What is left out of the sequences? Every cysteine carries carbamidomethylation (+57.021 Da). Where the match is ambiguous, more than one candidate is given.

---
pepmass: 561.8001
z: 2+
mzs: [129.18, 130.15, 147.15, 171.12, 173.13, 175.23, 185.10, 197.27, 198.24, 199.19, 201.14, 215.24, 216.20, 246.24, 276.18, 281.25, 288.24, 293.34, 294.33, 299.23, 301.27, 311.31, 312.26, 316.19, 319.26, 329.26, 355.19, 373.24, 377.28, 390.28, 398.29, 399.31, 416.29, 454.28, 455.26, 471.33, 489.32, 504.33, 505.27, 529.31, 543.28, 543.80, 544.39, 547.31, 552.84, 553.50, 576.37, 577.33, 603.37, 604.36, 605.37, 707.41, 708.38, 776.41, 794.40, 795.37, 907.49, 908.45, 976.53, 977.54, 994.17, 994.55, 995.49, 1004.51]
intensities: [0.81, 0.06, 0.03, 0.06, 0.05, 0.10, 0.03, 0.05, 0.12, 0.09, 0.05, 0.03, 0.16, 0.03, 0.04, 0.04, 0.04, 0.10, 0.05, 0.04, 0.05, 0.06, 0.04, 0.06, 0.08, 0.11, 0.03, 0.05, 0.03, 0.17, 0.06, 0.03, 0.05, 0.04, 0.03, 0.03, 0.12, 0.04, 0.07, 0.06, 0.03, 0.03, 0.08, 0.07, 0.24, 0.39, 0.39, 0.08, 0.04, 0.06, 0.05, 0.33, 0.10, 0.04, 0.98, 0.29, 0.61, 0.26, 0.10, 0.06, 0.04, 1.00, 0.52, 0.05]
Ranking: {"KSISMSVAGSR": "99%"}
Elemental formula: C45H83N15O16S; Calculated monoisotopic mass: 1121.5863 Da; Mass error: -0.6 ppm; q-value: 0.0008; Protein: Keratin, type II cytoskeletal 4 (KRT4, P19013); Protein positions: 59-69; Measured neutral mass: 1121.586 Da; Specificity: one end was not made by the enzyme; Order not shown by the fragments: G9-S10
What each peak is: {"175.23": "y(1)", "319.26": "y(3)", "390.28": "y(4)", "489.32": "y(5)", "576.37": "y(6)", "707.41": "y(7)", "794.40": "y(8)", "907.49": "y(9)", "454.28": "y(9)(2+)", "994.55": "y(10)", "216.20": "b(2)", "329.26": "b(3)", "416.29": "b(4)", "547.31": "b(5)", "373.24": "y(4)-NH3", "471.33": "y(5)-H2O", "976.53": "y(10)-H2O", "198.24": "b(2)-H2O", "311.31": "b(3)-H2O", "398.29": "b(4)-H2O", "529.31": "b(5)-H2O", "552.84": "precursor-H2O(2+)", "577.33": "y(6) 13C", "708.38": "y(7) 13C", "795.37": "y(8) 13C", "908.45": "y(9) 13C", "995.49": "y(10) 13C"}

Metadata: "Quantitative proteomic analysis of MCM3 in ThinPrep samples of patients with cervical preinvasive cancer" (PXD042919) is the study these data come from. The sample comes from Homo sapiens. Pilot clinical proteomics study testing whether proteins measured in residual ThinPrep cervical cytology samples (notably MCM3 and EVPL) can discriminate women with no lesion (NILM), ASC-US and low-grade lesion or worse (≥LSIL). These runs are the label-free DDA shotgun analyses of individual patient ThinPrep samples, measured in monthly batches on two Orbitrap instruments; targeted PRM was used for quantification. The sample: material: cervical cytology cells (ThinPrep liquid-based sample); method: Orbitrap Fusion Lumos, DDA. Proteolytic enzyme: trypsin. The fragment scans are low resolution (about ±0.5 m/z).